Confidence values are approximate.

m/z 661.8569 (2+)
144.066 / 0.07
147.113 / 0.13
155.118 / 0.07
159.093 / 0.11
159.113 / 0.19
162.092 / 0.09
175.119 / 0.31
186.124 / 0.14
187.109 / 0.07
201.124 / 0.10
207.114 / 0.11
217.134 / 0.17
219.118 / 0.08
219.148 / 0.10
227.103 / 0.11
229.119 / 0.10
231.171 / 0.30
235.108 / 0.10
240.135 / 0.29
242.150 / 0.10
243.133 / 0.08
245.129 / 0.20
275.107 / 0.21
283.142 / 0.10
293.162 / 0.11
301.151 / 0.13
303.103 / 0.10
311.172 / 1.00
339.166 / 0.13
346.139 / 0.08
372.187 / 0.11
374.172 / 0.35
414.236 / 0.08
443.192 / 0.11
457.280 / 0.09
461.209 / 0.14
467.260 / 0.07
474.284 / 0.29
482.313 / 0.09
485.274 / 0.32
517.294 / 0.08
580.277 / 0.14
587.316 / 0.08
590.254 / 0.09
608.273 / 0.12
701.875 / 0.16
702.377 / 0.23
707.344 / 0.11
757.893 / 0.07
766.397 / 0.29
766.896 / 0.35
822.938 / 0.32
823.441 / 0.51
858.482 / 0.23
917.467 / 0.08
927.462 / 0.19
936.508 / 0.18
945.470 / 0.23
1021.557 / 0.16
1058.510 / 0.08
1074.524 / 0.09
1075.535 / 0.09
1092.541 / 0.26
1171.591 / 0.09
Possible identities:
1. GKDLAPFESFVL: 99%
Elemental formula: C63H95N13O18 | Theoretical neutral mass: 1321.6918 Da | Backbone bonds with an ion: 6 of 11 | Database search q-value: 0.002 | Specificity: one end was not made by the enzyme | Order not shown by the fragments: G1-K2, P6-S9, V11-L12
Annotation: 186.12 b2 | 231.17 y2 | 283.14 b3-18 | 301.15 b3 | 414.24 b4 | 457.28 a5 | 467.26 b5-18 | 485.27 b5 | 927.46 b9-18 | 945.47 b9 | 1074.52 b10-18 | 1075.54 b10-18+i | 1092.54 b10

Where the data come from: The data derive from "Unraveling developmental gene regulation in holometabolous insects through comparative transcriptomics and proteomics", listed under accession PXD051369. Source species: Bombyx mori. Recorded for this sample: material: whole animal; time: pupa, day 3 post-pupation; stage: pupa. The protease here was trypsin. Instrument used: Orbitrap Exploris 480. Fragmentation used: HCD.